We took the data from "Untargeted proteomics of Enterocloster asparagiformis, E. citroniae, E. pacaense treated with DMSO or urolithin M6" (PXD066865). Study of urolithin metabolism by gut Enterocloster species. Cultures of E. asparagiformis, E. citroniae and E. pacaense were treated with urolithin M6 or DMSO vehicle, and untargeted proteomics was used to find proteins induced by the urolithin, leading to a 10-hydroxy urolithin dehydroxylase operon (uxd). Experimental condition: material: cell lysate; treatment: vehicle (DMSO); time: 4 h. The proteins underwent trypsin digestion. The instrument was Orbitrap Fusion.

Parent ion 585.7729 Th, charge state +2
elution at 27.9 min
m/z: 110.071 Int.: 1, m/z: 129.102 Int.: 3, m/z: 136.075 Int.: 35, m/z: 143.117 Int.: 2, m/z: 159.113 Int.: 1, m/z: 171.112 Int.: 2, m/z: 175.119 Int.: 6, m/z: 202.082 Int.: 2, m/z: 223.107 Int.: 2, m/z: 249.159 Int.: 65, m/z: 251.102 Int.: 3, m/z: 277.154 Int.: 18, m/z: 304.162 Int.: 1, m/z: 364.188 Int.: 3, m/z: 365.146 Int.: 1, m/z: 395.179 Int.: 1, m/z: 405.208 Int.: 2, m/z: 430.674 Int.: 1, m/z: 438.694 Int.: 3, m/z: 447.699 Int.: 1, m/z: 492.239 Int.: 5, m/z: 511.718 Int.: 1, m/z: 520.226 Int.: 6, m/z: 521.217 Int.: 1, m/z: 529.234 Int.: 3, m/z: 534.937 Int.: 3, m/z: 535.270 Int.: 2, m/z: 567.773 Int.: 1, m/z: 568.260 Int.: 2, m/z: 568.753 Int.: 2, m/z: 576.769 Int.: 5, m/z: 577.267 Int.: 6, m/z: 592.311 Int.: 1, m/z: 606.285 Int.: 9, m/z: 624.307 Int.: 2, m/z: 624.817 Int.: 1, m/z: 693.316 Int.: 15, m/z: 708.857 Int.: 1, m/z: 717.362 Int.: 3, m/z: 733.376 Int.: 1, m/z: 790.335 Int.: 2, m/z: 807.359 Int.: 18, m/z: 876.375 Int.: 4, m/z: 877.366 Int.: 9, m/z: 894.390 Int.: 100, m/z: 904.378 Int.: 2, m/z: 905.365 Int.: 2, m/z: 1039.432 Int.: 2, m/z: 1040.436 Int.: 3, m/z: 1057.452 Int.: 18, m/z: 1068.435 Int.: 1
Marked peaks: 136.075 -> Y immonium, 175.119 -> y1, 202.082 -> SN internal, 223.107 -> YS-CO internal, 249.159 -> a2, 251.102 -> YS internal, 277.154 -> b2, 304.162 -> y2, 364.188 -> b3, 365.146 -> YSN internal, 395.179 -> y7-H2O^2+, 405.208 -> y3, 438.694 -> y8-H2O^2+, 447.699 -> y8^2+, 492.239 -> y4, 520.226 -> y9-H2O^2+, 529.234 -> y9^2+, 576.769 -> parent-H2O^2+, 577.267 -> parent-NH3^2+, 606.285 -> y5, 693.316 -> y6, 790.335 -> y7-NH3, 807.359 -> y7, 876.375 -> y8-H2O, 877.366 -> y8-NH3, 894.390 -> y8, 1039.432 -> y9-H2O, 1040.436 -> y9-NH3, 1057.452 -> y9
Proposed sequence: IYSNSNSTER
Confidence: 99%
Elemental formula: C47H75N15O20
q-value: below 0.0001
Protein match: ABC transporter, solute-binding protein (CLOSTASPAR_02618, C0D037)
Residues whose order the peaks leave open: none